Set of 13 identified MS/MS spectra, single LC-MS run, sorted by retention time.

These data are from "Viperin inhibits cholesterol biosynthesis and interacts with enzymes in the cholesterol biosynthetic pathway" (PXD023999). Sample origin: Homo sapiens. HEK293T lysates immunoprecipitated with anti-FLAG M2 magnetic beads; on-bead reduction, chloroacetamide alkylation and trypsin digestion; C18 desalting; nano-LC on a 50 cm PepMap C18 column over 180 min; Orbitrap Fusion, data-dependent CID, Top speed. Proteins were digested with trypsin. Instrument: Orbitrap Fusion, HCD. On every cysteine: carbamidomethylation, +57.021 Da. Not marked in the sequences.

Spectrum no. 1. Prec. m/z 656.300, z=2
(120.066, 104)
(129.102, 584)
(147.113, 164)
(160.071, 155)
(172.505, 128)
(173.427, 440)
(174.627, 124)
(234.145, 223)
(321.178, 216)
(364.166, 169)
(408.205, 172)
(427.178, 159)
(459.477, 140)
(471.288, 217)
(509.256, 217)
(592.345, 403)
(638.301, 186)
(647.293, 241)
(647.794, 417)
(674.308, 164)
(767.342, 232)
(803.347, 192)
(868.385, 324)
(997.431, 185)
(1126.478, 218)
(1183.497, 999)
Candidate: KGEETEETSSSK
Reliability: high
Modifications: none | Explained intensity: 72% | From protein: Craniofacial development protein 1 (CFDP1, Q9UEE9) | Species: Homo sapiens
Fragment matches: 129.102 -> y(1)-H2O, 147.113 -> y(1), 234.145 -> y(2), 321.178 -> y(3), 408.205 -> y(4), 427.178 -> b(4)-NH3, 509.256 -> y(5), 638.301 -> y(6), 647.293 -> precursor-H2O²⁺, 647.794 -> precursor-NH3²⁺, 674.308 -> b(6), 767.342 -> y(7), 803.347 -> b(7), 868.385 -> y(8), 997.431 -> y(9), 1126.478 -> y(10), 1183.497 -> y(11)

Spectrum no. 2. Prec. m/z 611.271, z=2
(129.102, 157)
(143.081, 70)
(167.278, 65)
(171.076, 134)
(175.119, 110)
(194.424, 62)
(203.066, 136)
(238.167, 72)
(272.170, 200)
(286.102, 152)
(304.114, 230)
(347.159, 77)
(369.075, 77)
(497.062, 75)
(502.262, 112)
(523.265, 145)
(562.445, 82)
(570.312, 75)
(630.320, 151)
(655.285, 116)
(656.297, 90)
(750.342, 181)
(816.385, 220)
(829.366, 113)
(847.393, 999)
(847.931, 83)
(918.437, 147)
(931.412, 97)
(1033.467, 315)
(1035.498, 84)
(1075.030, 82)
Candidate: STDAPSQSTGDR
Reliability: fairly high
Modifications: none | Explained intensity: 51% | From protein: Trinucleotide repeat-containing gene 6B protein (TNRC6B, Q9UPQ9) | Species: Homo sapiens
Fragment matches: 171.076 -> b(2)-H2O, 175.119 -> y(1), 286.102 -> b(3)-H2O, 304.114 -> b(3), 750.342 -> y(7), 829.366 -> y(8)-H2O, 847.393 -> y(8), 918.437 -> y(9), 1033.467 -> y(10)

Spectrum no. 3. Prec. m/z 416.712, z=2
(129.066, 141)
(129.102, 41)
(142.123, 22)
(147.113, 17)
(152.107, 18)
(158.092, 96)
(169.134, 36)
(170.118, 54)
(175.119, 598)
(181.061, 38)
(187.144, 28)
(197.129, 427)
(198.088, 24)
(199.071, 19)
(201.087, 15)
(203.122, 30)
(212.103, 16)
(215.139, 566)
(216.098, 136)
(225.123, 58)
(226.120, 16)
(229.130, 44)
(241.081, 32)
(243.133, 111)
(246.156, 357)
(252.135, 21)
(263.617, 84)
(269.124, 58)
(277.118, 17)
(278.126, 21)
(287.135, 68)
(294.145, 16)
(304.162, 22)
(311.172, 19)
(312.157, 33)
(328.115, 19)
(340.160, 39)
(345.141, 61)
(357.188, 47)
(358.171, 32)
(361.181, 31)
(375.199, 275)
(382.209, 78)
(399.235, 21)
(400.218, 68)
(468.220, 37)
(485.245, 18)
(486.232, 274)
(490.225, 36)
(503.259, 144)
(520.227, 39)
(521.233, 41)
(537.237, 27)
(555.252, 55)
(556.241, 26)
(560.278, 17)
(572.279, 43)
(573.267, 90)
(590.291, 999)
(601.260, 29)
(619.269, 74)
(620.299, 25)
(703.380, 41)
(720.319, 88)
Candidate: EISQEAR
Reliability: high
Modifications: none | Explained intensity: 68% | From protein: E3 ubiquitin-protein ligase TRIM21 (TRIM21, P19474) | Species: Homo sapiens
Fragment matches: 158.092 -> y(1)-NH3, 175.119 -> y(1), 198.088 -> SQ-H2O internal, 201.087 -> EA internal, 215.139 -> a(2), 216.098 -> SQ internal, 225.123 -> b(2)-H2O, 229.130 -> y(2)-NH3, 243.133 -> b(2), 246.156 -> y(2), 252.135 -> y(4)²⁺, 287.135 -> y(5)-NH3²⁺, 312.157 -> b(3)-H2O, 345.141 -> SQE internal, 357.188 -> y(3)-H2O, 358.171 -> y(3)-NH3, 375.199 -> y(3), 485.245 -> y(4)-H2O, 486.232 -> y(4)-NH3, 503.259 -> y(4), 572.279 -> y(5)-H2O, 573.267 -> y(5)-NH3, 590.291 -> y(5), 703.380 -> y(6)

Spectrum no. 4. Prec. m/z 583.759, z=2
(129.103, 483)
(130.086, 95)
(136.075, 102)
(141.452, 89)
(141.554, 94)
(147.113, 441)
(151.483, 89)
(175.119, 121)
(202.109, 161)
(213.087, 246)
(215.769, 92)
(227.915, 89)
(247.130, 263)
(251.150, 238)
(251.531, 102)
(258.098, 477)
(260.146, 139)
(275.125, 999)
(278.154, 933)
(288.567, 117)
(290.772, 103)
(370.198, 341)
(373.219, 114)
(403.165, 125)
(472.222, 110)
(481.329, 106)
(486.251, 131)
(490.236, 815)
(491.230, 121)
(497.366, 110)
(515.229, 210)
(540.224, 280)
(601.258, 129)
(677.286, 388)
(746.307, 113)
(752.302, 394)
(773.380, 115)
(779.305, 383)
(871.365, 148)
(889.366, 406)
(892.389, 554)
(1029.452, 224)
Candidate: HHLCEPDMK
Reliability: high
Modifications: only the fixed ones | Explained intensity: 72% | From protein: MMS19 nucleotide excision repair protein homolog (MMS19, Q96T76) | Species: Homo sapiens
Fragment matches: 129.103 -> y(1)-H2O, 130.086 -> y(1)-NH3, 147.113 -> y(1), 213.087 -> PD internal, 247.130 -> a(2), 251.150 -> HL internal, 260.146 -> y(2)-H2O, 275.125 -> b(2), 278.154 -> y(2), 370.198 -> b(3)-H2O, 403.165 -> LCE internal, 472.222 -> y(4)-H2O, 490.236 -> y(4), 515.229 -> y(8)²⁺, 540.224 -> HLCE internal, 601.258 -> y(5)-H2O, 677.286 -> b(5), 779.305 -> y(6), 889.366 -> b(7), 892.389 -> y(7), 1029.452 -> y(8)

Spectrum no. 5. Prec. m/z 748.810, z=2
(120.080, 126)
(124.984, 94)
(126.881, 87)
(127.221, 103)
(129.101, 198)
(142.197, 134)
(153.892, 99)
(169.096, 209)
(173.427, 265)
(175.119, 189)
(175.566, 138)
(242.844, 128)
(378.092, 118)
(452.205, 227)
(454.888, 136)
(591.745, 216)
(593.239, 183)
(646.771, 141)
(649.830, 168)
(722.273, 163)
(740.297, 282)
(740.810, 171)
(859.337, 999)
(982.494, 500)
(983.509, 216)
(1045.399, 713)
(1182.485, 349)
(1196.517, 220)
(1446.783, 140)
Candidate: WQHWHEECER
Reliability: high
Modifications: only the fixed ones | Explained intensity: 52% | From protein: Nuclear pore complex protein Nup85 (NUP85, Q9BW27) | Species: Homo sapiens
Fragment matches: 175.119 -> y(1), 452.205 -> b(3), 591.745 -> y(8)²⁺, 593.239 -> y(4), 646.771 -> y(9)-H2O²⁺, 722.273 -> y(5), 740.297 -> precursor-NH3²⁺, 859.337 -> y(6), 1045.399 -> y(7), 1182.485 -> y(8)

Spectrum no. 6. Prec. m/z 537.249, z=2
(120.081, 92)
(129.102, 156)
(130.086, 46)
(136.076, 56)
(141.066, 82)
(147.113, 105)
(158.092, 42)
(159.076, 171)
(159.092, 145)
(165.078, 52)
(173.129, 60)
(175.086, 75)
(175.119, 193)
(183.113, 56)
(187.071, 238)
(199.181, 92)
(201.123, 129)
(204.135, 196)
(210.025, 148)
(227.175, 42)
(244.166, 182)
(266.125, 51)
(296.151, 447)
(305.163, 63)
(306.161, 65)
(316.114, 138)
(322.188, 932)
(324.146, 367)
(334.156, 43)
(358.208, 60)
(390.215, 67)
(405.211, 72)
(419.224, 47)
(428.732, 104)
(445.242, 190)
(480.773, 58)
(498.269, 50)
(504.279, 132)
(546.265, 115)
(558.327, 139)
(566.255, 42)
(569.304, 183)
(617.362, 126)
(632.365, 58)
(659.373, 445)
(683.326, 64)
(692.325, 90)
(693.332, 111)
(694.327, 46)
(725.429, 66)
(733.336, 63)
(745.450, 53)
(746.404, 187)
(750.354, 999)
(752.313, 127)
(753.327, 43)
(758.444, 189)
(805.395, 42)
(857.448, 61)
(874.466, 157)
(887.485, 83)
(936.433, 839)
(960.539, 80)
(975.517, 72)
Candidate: HWGGQADFR
Reliability: high
Modifications: none | Explained intensity: 49% | From protein: Integrator complex assembly factor BRAT1 (BRAT1, Q6PJG6) | Species: Homo sapiens
Fragment matches: 120.081 -> immonium F, 158.092 -> y(1)-NH3, 159.076 -> AD-CO internal, 159.092 -> immonium W, 175.119 -> y(1), 187.071 -> AD internal, 296.151 -> a(2), 305.163 -> y(2)-NH3, 322.188 -> y(2), 324.146 -> b(2), 693.332 -> y(6), 750.354 -> y(7), 752.313 -> b(7), 936.433 -> y(8)

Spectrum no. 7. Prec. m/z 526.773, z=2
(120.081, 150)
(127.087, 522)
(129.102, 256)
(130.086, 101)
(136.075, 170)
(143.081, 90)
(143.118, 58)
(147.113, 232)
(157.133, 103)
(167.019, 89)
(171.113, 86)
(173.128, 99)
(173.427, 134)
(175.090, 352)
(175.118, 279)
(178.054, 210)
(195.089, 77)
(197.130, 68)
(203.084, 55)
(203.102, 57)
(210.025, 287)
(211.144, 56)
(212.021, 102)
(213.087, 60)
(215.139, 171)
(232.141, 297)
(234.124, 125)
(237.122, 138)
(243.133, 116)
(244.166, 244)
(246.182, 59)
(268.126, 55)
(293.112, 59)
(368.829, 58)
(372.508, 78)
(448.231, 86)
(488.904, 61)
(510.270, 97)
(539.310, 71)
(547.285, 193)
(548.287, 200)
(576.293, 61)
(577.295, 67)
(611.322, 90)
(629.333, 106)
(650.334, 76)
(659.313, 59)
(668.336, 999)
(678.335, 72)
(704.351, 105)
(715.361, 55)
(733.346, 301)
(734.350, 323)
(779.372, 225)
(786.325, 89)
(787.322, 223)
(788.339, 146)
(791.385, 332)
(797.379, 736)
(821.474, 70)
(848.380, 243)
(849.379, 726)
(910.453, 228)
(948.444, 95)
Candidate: AALEGTATYR
Reliability: high
Modifications: none | Explained intensity: 26% | From protein: Heme-binding protein 1 (HEBP1, Q9NRV9) | Species: Homo sapiens
Fragment matches: 136.075 -> immonium Y, 143.081 -> b(2), 175.118 -> y(1), 510.270 -> y(4), 611.322 -> y(5), 668.336 -> y(6), 715.361 -> b(8), 779.372 -> y(7)-H2O, 797.379 -> y(7), 910.453 -> y(8)

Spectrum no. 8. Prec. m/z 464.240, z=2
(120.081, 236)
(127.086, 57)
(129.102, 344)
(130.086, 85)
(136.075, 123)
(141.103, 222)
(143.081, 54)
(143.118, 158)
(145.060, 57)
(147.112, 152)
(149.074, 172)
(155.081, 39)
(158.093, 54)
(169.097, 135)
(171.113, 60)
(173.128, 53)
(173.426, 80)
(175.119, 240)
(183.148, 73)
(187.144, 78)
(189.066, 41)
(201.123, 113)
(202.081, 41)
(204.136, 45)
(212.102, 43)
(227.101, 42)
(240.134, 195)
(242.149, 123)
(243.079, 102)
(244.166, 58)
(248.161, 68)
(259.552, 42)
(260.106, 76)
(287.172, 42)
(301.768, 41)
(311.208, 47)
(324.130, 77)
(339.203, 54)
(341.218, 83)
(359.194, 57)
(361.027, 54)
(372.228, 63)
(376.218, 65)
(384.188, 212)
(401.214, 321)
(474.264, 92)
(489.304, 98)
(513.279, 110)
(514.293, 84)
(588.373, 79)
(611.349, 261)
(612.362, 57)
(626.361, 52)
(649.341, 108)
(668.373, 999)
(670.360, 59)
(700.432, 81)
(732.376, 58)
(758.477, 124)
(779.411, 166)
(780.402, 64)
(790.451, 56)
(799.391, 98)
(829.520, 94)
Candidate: MQGPIPER
Reliability: high
Modifications: none | Explained intensity: 34% | From protein: Dual specificity mitogen-activated protein kinase kinase 7 (MAP2K7, O14733) | Species: Homo sapiens
Fragment matches: 158.093 -> y(1)-NH3, 175.119 -> y(1), 243.079 -> b(2)-NH3, 260.106 -> b(2), 384.188 -> y(3)-NH3, 401.214 -> y(3), 514.293 -> y(4), 611.349 -> y(5), 668.373 -> y(6), 779.411 -> y(7)-NH3

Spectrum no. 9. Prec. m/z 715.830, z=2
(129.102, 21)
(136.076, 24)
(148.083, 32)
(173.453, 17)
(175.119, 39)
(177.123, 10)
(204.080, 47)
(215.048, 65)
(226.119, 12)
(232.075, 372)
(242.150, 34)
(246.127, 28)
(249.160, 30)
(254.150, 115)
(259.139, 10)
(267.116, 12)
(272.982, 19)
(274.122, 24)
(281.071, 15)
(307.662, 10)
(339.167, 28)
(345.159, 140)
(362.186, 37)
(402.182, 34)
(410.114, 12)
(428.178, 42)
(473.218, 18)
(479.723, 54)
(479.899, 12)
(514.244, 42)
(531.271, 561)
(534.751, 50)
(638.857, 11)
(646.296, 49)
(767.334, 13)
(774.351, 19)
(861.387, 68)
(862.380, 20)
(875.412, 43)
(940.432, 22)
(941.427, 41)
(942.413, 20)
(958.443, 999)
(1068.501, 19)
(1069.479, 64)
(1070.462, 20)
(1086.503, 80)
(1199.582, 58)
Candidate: ACLQPSQDPQMR
Reliability: high
Modifications: only the fixed ones | Explained intensity: 81% | From protein: Dynein axonemal assembly factor 5 (DNAAF5, Q86Y56) | Species: Homo sapiens
Fragment matches: 175.119 -> y(1), 204.080 -> a(2), 226.119 -> QP internal, 232.075 -> b(2), 242.150 -> LQ internal, 246.127 -> CL-CO internal, 274.122 -> CL internal, 345.159 -> b(3), 402.182 -> CLQ internal, 428.178 -> PSQD internal, 473.218 -> b(4), 479.723 -> y(8)²⁺, 514.244 -> y(4)-NH3, 531.271 -> y(4), 534.751 -> y(9)-H2O²⁺, 646.296 -> y(5), 774.351 -> y(6), 861.387 -> y(7), 940.432 -> y(8)-H2O, 958.443 -> y(8), 1069.479 -> y(9)-NH3, 1086.503 -> y(9), 1199.582 -> y(10)

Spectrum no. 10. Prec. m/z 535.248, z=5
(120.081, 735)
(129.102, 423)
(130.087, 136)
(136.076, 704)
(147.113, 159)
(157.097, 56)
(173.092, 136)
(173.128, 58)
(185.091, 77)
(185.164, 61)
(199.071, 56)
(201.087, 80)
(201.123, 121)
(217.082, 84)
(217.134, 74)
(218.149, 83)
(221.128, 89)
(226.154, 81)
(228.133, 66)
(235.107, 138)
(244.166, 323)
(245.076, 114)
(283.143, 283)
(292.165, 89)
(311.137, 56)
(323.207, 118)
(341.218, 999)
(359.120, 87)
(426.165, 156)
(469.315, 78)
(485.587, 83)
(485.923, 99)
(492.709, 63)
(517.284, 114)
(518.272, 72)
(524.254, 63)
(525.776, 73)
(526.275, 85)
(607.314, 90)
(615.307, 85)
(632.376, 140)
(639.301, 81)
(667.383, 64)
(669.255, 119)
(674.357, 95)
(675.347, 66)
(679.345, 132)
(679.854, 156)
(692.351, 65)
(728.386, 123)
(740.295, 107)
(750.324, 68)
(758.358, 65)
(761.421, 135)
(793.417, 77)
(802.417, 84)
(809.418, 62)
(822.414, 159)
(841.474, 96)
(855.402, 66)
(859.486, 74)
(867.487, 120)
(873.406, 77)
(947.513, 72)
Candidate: YFDENAAEDFEKHESVEYKPPK
Reliability: high
Modifications: none | Explained intensity: 64% | From protein: Ubiquitin carboxyl-terminal hydrolase 15 (USP15, Q9Y4E8) | Species: Homo sapiens
Fragment matches: 120.081 -> immonium F, 129.102 -> y(1)-H2O, 130.087 -> y(1)-NH3, 136.076 -> immonium Y, 147.113 -> y(1), 173.092 -> AE-CO internal, 199.071 -> ES-H2O internal, 201.087 -> AE internal, 217.082 -> ES internal, 226.154 -> y(2)-H2O, 244.166 -> y(2), 245.076 -> DE internal, 283.143 -> a(2), 292.165 -> YK internal, 311.137 -> b(2), 323.207 -> y(3)-H2O, 341.218 -> y(3), 359.120 -> DEN internal, 426.165 -> b(3), 469.315 -> y(4), 607.314 -> y(10)²⁺, 632.376 -> y(5), 669.255 -> b(5), 740.295 -> b(6), 761.421 -> y(6), 809.418 -> y(13)²⁺, 947.513 -> y(8)

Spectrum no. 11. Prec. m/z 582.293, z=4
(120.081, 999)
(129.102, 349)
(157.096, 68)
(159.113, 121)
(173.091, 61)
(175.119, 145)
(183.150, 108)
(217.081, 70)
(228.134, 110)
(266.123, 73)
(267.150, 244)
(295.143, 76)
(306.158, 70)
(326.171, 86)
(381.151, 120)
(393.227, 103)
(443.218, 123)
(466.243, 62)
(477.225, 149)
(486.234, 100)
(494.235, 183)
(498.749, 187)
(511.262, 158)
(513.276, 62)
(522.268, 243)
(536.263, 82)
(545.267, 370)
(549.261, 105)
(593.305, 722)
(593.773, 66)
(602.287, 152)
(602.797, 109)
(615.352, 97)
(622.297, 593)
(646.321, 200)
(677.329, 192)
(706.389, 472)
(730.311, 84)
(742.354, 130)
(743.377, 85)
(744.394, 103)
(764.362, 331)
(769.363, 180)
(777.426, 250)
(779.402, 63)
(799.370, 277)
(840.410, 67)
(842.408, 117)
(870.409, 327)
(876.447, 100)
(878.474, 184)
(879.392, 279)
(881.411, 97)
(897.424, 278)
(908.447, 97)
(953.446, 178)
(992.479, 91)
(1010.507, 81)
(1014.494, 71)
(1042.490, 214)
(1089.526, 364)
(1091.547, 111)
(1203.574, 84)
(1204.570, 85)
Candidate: HQDLQFAGLLNPLDSPHHMR
Reliability: high
Modifications: none | Explained intensity: 47% | From protein: 28S rRNA (uridine-N(3))-methyltransferase (SPOUT1, Q5T280) | Species: Homo sapiens
Fragment matches: 120.081 -> immonium F, 175.119 -> y(1), 228.134 -> LN internal, 266.123 -> b(2), 306.158 -> y(2), 326.171 -> PLD internal, 381.151 -> b(3), 443.218 -> y(3), 466.243 -> a(4), 494.235 -> b(4), 536.263 -> y(9)-H2O²⁺, 545.267 -> y(9)²⁺, 593.773 -> y(10)-NH3²⁺, 602.287 -> y(10)²⁺, 622.297 -> b(5), 677.329 -> y(5), 764.362 -> y(6), 769.363 -> b(6), 779.402 -> y(14)²⁺, 840.410 -> b(7), 879.392 -> y(7), 897.424 -> b(8), 908.447 -> y(16)-NH3²⁺, 992.479 -> y(8), 1010.507 -> b(9), 1089.526 -> y(9), 1203.574 -> y(10), 1204.570 -> y(10) M+1

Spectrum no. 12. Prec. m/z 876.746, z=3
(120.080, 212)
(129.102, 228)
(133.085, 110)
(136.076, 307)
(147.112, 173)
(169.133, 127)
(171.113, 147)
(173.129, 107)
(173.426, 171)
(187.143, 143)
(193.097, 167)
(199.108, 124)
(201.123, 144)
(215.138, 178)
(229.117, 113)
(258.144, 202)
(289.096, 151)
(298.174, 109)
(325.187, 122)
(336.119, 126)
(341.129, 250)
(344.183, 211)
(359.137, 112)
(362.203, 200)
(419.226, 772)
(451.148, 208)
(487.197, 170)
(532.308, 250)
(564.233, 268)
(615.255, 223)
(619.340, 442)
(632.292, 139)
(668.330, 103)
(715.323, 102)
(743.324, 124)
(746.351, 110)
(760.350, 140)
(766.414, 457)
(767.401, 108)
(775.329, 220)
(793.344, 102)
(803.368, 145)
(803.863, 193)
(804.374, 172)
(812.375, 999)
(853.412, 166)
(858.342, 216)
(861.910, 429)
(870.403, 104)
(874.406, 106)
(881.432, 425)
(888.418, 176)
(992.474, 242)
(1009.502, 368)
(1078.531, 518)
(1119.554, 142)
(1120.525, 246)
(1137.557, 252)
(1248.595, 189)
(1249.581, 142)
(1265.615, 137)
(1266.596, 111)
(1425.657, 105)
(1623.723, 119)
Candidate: GYDDLQTIVPTCQQQDFSIGSQK
Reliability: high
Modifications: only the fixed ones | Explained intensity: 78% | From protein: Max-like protein X (MLX, Q9UH92) | Species: Homo sapiens
Fragment matches: 120.080 -> immonium F, 129.102 -> y(1)-H2O, 136.076 -> immonium Y, 147.112 -> y(1), 171.113 -> IG internal, 173.129 -> SI-CO internal, 187.143 -> TI-CO internal, 193.097 -> a(2), 199.108 -> PT internal, 201.123 -> SI internal, 215.138 -> TI internal, 229.117 -> DL internal, 258.144 -> y(2)-NH3, 289.096 -> CQ internal, 298.174 -> VPT internal, 336.119 -> b(3), 341.129 -> PTC-H2O internal, 359.137 -> PTC internal, 362.203 -> y(3), 419.226 -> y(4), 451.148 -> b(4), 487.197 -> PTCQ internal, 532.308 -> y(5), 564.233 -> b(5), 615.255 -> PTCQQ internal, 619.340 -> y(6), 766.414 -> y(7), 775.329 -> b(7)-H2O, 793.344 -> b(7), 803.368 -> y(14)-H2O²⁺, 803.863 -> y(14)-NH3²⁺, 812.375 -> y(14)²⁺, 853.412 -> y(15)-NH3²⁺, 861.910 -> y(15)²⁺, 881.432 -> y(8), 888.418 -> b(8)-H2O, 992.474 -> y(9)-NH3, 1009.502 -> y(9), 1119.554 -> y(10)-H2O, 1120.525 -> y(10)-NH3, 1137.557 -> y(10), 1248.595 -> y(11)-NH3, 1265.615 -> y(11), 1425.657 -> y(12), 1623.723 -> y(14)

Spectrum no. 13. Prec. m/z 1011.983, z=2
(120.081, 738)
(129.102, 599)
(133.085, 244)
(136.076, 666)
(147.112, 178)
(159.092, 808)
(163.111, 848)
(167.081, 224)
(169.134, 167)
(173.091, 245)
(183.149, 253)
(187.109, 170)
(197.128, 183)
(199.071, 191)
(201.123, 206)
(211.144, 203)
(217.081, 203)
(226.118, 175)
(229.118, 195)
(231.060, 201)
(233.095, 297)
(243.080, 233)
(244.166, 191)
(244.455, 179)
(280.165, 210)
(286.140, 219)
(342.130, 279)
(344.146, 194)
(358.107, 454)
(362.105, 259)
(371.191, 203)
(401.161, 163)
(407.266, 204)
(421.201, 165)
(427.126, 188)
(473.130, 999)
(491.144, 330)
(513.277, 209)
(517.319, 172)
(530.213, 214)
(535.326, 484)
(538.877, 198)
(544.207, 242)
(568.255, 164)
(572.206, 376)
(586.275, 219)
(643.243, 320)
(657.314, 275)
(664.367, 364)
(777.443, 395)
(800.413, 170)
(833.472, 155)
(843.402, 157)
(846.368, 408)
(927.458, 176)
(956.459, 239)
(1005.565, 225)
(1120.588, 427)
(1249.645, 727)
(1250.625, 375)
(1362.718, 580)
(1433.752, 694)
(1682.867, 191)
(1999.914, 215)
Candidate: EMDDVAIEDEVLEQLFK
Reliability: high
Modifications: none | Explained intensity: 51% | From protein: Nibrin (NBN, O60934) | Species: Homo sapiens
Fragment matches: 120.081 -> immonium F, 129.102 -> y(1)-H2O, 147.112 -> y(1), 201.123 -> EV-CO internal, 229.118 -> EV internal, 231.060 -> DD internal, 233.095 -> a(2), 243.080 -> b(2)-H2O, 286.140 -> DVA internal, 344.146 -> DEV internal, 358.107 -> b(3)-H2O, 362.105 -> MDD internal, 371.191 -> LEQ internal, 407.266 -> y(3), 473.130 -> b(4)-H2O, 491.144 -> b(4), 535.326 -> y(4), 572.206 -> b(5)-H2O, 643.243 -> b(6)-H2O, 664.367 -> y(5), 777.443 -> y(6), 1005.565 -> y(8), 1120.588 -> y(9), 1249.645 -> y(10), 1362.718 -> y(11), 1433.752 -> y(12)